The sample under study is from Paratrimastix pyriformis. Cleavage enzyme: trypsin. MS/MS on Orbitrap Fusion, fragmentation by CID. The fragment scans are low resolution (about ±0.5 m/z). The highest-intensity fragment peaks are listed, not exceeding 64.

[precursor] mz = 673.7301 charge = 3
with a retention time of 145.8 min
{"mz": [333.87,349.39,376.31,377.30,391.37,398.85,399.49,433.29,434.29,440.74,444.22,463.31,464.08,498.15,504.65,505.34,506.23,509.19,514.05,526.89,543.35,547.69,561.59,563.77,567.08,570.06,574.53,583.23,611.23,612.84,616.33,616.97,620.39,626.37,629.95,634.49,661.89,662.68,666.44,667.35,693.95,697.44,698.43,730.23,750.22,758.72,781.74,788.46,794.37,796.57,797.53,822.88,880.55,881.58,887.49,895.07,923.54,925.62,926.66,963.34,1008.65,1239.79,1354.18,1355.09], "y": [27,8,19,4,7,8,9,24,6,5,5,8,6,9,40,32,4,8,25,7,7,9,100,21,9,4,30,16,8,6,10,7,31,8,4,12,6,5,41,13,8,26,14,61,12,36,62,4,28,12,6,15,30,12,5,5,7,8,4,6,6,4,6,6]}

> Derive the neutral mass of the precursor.
Subtract 1.00728 from the m/z and multiply the result by 3: 2018.168 Da.

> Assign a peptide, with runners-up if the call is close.
(+229.16)-AVPLLYMDVNLGAGK(+229.16)
Estimated confidence: near certain

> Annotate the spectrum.
376.31 (y1), 377.30 (y1 iso1), 433.29 (y2), 434.29 (y2 iso1), 504.65 (y3), 543.35 (y4-H2O), 561.59 (y4), 567.08 (b8++), 616.33 (b9++), 730.23 (b11++), 758.72 (b12++), 788.46 (y6), 794.37 (b13++), 822.88 (b14++), 887.49 (y7)

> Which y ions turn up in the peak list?
y1, y2, y3, y4, y6 and y7.